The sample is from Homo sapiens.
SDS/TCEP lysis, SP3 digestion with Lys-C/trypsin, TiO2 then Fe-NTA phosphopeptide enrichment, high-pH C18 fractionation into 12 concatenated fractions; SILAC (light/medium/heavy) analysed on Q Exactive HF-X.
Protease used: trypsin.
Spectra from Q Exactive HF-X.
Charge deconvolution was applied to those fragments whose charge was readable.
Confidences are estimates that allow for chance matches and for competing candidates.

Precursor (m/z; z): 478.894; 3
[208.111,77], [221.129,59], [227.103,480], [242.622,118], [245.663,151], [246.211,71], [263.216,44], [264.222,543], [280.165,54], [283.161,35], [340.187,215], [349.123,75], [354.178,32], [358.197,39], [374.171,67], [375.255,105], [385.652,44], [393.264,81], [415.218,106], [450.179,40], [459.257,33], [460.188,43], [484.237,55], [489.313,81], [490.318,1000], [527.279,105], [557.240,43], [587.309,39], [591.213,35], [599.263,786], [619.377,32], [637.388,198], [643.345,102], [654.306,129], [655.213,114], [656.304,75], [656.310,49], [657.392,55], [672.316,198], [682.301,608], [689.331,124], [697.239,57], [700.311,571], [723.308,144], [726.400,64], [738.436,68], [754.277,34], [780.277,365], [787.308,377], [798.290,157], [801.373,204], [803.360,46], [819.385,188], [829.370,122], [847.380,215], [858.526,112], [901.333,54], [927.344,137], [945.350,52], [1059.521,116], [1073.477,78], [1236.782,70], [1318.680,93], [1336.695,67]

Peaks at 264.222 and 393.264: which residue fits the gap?
Gap of 129.042 observed, consistent with residue mass 129.043 for glutamate (E).

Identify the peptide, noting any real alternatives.
R[+6.0201]HDS[+79.9663]DTFPELK[+4.0251] - firm

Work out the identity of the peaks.
264.22,y2 +LK[+4.0251]
393.26,y3 +E
490.32,y4 +P
245.66,y4++
637.39,y5 +F
738.44,y6 +T
415.22,b3 +R[+6.0201]HD
208.11,b3++
697.24,b5 +S[+79.9663]D
349.12,b5++
798.29,b6 +T
945.35,b7 +F
246.21,y2-H2O
375.26,y3-H2O
619.38,y5-H2O
283.16,b2-NH3
484.24,b4-H3PO4
242.62,b4-H3PO4++
599.26,b5-H3PO4
700.31,b6-H3PO4
780.28,b6-H2O
847.38,b7-H3PO4
927.34,b7-H2O
1073.48,b9-H3PO4
227.10,int PE
340.19,int PEL
374.17,int FPE

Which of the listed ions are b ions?
b3, b5, b6 and b7.

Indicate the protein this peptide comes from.
Breast cancer type 1 susceptibility protein (BRCA1, P38398), residues 691 to 701.

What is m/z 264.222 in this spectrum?
Identity of m/z 264.222: y2 - the last 2 residues (LK), charge 1+.

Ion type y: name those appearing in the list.
y2, y3, y4, y5 and y6.